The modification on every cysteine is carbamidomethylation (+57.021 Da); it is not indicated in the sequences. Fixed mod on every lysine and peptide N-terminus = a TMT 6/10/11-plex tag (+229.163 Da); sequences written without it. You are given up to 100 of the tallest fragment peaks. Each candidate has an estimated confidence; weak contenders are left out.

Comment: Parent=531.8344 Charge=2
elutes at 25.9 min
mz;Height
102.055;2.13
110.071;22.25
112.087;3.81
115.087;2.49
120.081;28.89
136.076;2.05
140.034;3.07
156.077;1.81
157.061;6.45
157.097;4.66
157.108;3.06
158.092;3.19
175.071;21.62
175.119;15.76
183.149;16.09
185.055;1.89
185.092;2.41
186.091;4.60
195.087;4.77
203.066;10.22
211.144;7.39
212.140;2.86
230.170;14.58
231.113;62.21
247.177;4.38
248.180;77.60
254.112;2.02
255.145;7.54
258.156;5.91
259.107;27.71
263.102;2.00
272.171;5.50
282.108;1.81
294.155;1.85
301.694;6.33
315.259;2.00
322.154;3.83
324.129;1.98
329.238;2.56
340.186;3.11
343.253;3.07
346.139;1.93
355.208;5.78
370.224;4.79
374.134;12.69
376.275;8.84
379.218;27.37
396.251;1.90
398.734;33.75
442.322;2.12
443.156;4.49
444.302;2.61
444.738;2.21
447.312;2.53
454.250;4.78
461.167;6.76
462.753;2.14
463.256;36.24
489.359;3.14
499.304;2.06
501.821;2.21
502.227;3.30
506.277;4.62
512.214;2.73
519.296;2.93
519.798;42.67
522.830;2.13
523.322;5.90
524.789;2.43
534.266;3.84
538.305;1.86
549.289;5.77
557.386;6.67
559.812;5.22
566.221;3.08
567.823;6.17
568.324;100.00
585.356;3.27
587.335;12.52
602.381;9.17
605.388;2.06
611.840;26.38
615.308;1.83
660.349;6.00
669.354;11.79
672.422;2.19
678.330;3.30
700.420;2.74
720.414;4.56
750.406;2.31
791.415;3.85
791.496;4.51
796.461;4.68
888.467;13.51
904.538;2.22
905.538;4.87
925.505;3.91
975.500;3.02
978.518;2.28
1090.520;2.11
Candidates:
- LTLPHPR	90%
PTMs: only the fixed ones; Chemical formula: C46[13C]4H84N13[15N]O11; Share of listed intensity explained: 12%; Cleavages seen: 5 of 6; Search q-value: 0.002; Protein: 2-amino-4-hydroxy-6-hydroxymethyldihydropteridine pyrophosphokinase (folK, A0ABX6NEB8); Location: 119-125; Precursor neutral mass: 1061.654 Da
Marked peaks:
  175.119 y1
  272.171 y2
  720.414 y6
  343.253 b1
  444.302 b2
  557.386 b3
  791.496 b5
  396.251 b5++
  157.108 y1-H2O
  158.092 y1-NH3
  255.145 y2-NH3
  315.259 a1
  522.830 prec-H2O++
  523.322 prec-NH3++
  110.071 H immonium
  112.087 R-NH3 immonium
  230.170 tag ion

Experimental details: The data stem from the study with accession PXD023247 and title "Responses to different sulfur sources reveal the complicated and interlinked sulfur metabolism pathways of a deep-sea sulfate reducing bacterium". Sample source (organism): Oceanidesulfovibrio marinus. The sample: run type: fraction series; strain: CS1; material: cells. The enzyme used for digestion was trypsin. The measurements used Q Exactive Plus as the mass spectrometer and HCD for fragmentation.